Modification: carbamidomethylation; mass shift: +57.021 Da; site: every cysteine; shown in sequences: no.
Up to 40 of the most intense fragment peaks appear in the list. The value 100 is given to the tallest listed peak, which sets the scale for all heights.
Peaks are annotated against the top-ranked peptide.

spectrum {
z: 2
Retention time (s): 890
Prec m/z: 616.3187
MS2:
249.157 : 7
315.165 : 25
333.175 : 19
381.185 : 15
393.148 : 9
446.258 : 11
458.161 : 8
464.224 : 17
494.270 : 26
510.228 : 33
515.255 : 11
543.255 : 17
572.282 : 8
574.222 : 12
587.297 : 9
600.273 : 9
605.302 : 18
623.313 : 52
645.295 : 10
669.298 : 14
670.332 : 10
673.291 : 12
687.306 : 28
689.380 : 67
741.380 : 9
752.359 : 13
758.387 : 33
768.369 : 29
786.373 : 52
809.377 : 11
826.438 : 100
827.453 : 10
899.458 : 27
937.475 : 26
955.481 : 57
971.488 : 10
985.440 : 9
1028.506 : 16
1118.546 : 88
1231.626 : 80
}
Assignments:
| m/z | ion |
|---|---|
| 333.18 | y3 +EGK |
| 446.26 | y4 +I |
| 689.38 | y7 +GSV |
| 826.44 | y8 +H |
| 955.48 | y9 +E |
| 1118.55 | y10 +Y |
| 543.26 | b4 |
| 600.27 | b5 +G |
| 687.31 | b6 +S |
| 786.37 | b7 +V |
| 899.46 | b8 +I |
| 1028.51 | b9 +E |
| 315.17 | y3-18 |
| 937.48 | y9-18 |
| 669.30 | b6-18 |
| 768.37 | b7-18 |
| 249.16 | a2 |
| 515.26 | a4 |
| 572.28 | a5 |
| 1231.63 | parent |
| 381.19 | HGSV internal |
Candidate: IYEHGSVIEGK [99%]
Modified residues: none | Molecular formula: C55H86N14O18 | Monoisotopic mass: 1230.6245 Da | Error: -1.3 ppm | Observed mass: 1230.623 Da

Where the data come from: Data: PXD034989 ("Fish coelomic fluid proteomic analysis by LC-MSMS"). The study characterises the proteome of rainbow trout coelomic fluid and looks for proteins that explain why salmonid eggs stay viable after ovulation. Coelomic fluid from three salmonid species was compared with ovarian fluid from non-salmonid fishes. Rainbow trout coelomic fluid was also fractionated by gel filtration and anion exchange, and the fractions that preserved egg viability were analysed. Digested with trypsin. Acquisition was done on timsTOF Pro.